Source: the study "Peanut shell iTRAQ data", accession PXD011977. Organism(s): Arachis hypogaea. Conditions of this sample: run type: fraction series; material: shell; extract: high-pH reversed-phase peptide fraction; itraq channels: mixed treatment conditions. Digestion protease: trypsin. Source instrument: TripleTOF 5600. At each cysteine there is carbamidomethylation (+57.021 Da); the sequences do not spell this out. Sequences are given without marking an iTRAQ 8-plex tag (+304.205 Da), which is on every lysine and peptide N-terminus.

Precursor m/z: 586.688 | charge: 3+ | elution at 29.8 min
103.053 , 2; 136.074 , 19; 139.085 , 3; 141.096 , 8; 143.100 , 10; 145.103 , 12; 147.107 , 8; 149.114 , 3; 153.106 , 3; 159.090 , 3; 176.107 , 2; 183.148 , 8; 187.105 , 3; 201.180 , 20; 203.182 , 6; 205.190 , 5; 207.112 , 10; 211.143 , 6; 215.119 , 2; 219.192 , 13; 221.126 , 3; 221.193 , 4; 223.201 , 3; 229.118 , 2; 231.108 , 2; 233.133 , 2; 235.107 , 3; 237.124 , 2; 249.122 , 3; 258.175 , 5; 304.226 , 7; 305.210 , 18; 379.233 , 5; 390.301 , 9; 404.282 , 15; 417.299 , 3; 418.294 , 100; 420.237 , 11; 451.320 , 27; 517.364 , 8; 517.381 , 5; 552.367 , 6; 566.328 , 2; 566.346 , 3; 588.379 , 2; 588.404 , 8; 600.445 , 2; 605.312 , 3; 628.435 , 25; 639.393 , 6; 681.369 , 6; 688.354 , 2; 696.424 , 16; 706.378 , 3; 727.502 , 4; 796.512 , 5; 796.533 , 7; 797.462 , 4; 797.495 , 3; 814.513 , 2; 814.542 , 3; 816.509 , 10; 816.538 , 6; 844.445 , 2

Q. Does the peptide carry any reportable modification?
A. No modification to report.

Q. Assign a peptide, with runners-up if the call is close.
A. IPLVSFTGSTK
Estimated confidence: 0.99

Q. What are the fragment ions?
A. int(PL-CO) at 183.148, int(SF-CO) at 207.112, int(PL) at 211.143, int(SF) at 235.107, int(FT) at 249.122, a1 at 390.301, b1 at 418.294, y1 at 451.320, y2 at 552.367, a3 at 600.445, b3 at 628.435, y3 at 639.393, y4 at 696.424, b4 at 727.502, b5-H2O at 796.533, y5 at 797.462, b5 at 814.542

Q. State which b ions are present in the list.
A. b1, b3, b4 and b5.

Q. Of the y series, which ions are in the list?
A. y1, y2, y3, y4 and y5.

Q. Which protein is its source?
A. Aldehyde dehydrogenase family 7 member A1 (Ahy_B03g065343, A0A445A1D6), residues 237 to 247 (not unique: other genes encoding it, 1).